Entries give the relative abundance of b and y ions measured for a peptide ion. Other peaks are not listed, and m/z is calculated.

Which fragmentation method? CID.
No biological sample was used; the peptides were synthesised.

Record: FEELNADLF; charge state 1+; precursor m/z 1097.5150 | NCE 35
406.161:0.040 <b3>
519.245:0.060 <b4>
579.277:0.030 <y5>
633.288:0.060 <b5>
692.361:0.040 <y6>
704.325:0.170 <b6>
819.352:0.390 <b7>
821.404:0.050 <y7>
932.436:1.000 <b8>
950.447:0.020 <y8>

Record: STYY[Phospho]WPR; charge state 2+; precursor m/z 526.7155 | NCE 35
175.119:0.020 <y1>
189.087:0.100 <b2>
272.172:0.090 <y2>
352.150:0.030 <b3>
432.676:1.000 <y5^2>
458.251:0.120 <y3>
483.199:0.090 <y6^2>
595.180:0.070 <b4>
701.281:0.360 <y4>
781.259:0.050 <b5>
864.344:0.550 <y5>
878.312:0.020 <b6>

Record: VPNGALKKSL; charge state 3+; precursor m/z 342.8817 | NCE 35
368.193:0.020 <b4>
415.758:0.070 <y8^2>
464.285:1.000 <y9^2>

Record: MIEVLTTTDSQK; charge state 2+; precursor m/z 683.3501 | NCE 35
245.132:0.130 <b2>
275.171:0.020 <y2>
362.203:0.090 <y3>
374.174:0.270 <b3>
447.232:0.010 <y8^2>
473.243:0.400 <b4>
477.230:0.260 <y4>
561.288:0.060 <y10^2>
578.278:0.280 <y5>
586.327:0.490 <b5>
617.830:0.030 <y11^2>
780.373:1.000 <y7>
788.422:0.070 <b7>
889.470:0.070 <b8>
893.457:0.700 <y8>
992.526:0.360 <y9>
1004.497:0.100 <b9>
1091.529:0.040 <b10>
1121.568:0.420 <y10>
1219.588:0.100 <b11>
1234.652:0.010 <y11>

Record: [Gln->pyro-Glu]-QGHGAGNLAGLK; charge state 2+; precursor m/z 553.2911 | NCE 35
260.197:0.060 <y2>
306.120:0.460 <b3>
317.218:0.220 <y3>
359.667:0.030 <b8^2>
363.141:0.540 <b4>
388.255:0.200 <y4>
395.186:0.040 <b9^2>
423.696:0.030 <b10^2>
434.178:0.460 <b5>
469.264:0.730 <y10^2>
480.238:0.180 <b11^2>
491.200:0.090 <b6>
497.775:0.010 <y11^2>
501.340:0.100 <y5>
605.243:0.170 <b7>
615.382:0.100 <y6>
672.404:0.980 <y7>
718.327:0.250 <b8>
743.441:0.490 <y8>
789.364:0.240 <b9>
800.462:1.000 <y9>
846.385:0.300 <b10>
959.469:0.280 <b11>

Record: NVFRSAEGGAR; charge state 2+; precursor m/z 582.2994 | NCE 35
175.119:0.088 <y1>
214.119:0.074 <b2>
246.156:0.029 <y2>
303.178:0.029 <y3>
360.199:0.941 <y4>
361.187:0.177 <b3>
402.210:0.029 <y8^2>
402.704:0.015 <b7^2>
459.725:0.029 <b9^2>
475.744:0.103 <y9^2>
489.242:0.147 <y5>
495.244:0.088 <b10^2>
517.288:0.206 <b4>
525.278:0.132 <y10^2>
560.279:0.265 <y6>
604.320:0.044 <b5>
647.311:0.618 <y7>
675.357:0.103 <b6>
803.412:0.029 <y8>
804.400:1.000 <b7>
861.421:0.088 <b8>
918.443:0.118 <b9>
989.480:0.323 <b10>

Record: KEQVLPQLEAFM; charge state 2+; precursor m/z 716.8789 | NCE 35
297.127:0.090 <y2>
368.164:0.020 <y3>
485.272:0.160 <b4>
497.206:0.030 <y4>
533.301:0.020 <b9^2>
568.819:0.130 <b10^2>
598.356:1.000 <b5>
610.291:0.030 <y5>
642.353:0.340 <b11^2>
695.409:0.020 <b6>
823.467:0.040 <b7>
835.402:0.930 <y7>
936.551:0.080 <b8>
948.486:0.130 <y8>
1065.594:0.100 <b9>
1136.631:0.210 <b10>
1283.699:0.020 <b11>

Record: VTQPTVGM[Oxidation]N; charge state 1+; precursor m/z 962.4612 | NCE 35
337.118:0.010 <y3>
436.186:0.050 <y4>
527.282:0.010 <b5>
537.234:0.020 <y5>
626.351:0.250 <b6>
634.286:1.000 <y6>
683.372:0.040 <b7>
762.345:0.100 <y7>
830.408:0.200 <b8>

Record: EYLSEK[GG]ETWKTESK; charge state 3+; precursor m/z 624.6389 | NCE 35
234.145:0.280 <y2>
293.113:0.050 <b2>
389.708:0.050 <y6^2>
406.197:0.020 <b3>
440.232:0.160 <y7^2>
464.235:0.080 <y4>
504.753:0.150 <y8^2>
592.330:0.050 <y5>
625.822:0.040 <y9^2>
690.344:0.300 <y10^2>
733.860:1.000 <y11^2>
778.409:0.030 <y6>
790.402:0.360 <y12^2>
819.886:0.170 <b12^2>
863.402:0.040 <b13^2>
864.410:0.020 <b6>
871.933:0.040 <y13^2>
879.457:0.030 <y7>
1008.500:0.010 <y8>